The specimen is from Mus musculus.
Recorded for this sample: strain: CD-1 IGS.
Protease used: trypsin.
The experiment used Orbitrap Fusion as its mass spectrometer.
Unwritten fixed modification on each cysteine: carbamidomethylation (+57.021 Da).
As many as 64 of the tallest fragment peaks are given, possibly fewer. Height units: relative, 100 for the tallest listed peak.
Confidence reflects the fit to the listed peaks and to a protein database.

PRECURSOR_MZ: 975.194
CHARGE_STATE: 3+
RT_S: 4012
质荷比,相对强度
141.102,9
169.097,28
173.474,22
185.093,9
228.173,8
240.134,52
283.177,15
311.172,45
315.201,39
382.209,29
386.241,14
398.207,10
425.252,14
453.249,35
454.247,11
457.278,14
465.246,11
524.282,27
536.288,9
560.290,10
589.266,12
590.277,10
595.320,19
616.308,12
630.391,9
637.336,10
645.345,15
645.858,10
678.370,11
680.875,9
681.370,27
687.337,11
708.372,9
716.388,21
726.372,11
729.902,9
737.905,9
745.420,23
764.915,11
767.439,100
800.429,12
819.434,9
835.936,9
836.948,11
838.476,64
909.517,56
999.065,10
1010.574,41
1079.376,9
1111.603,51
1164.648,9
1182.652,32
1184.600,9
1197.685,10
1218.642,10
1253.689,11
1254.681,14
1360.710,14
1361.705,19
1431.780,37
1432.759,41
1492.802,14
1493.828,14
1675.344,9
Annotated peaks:
- 141.102: b3-H2O(2+)
- 169.097: internal AP
- 185.093: internal PS
- 228.173: b2
- 240.134: internal AAP
- 311.172: internal AAAP
- 315.201: y3
- 382.209: internal PAAAA
- 386.241: y4
- 457.278: y5
- 630.391: b6
- 645.345: b13(2+)
- 680.875: b14(2+)
- 716.388: b15(2+)
- 737.905: y18-H2O(2+)
- 745.420: b7
- 764.915: b16(2+)
- 767.439: y9
- 800.429: b17(2+)
- 835.936: b18(2+)
- 838.476: y10
- 909.517: y11
- 1010.574: y12
- 1111.603: y13
- 1164.648: y14-H2O
- 1182.652: y14
- 1218.642: b12
- 1253.689: y15
- 1360.710: b14
- 1361.705: b14 M+1
- 1431.780: b15
- 1492.802: y18
Best candidate: VKAFLADPSAFAAAAPAAAATTAAPAAAAAPAK (confident, 99%)
Calculated monoisotopic mass: 2922.5603 Da
Cleavages seen: 19 of 32
Precursor neutral mass: 2922.560 Da
Stretches of unproven order: V1-K2, A3-A6, P8-A12, P25-A28, P31-K33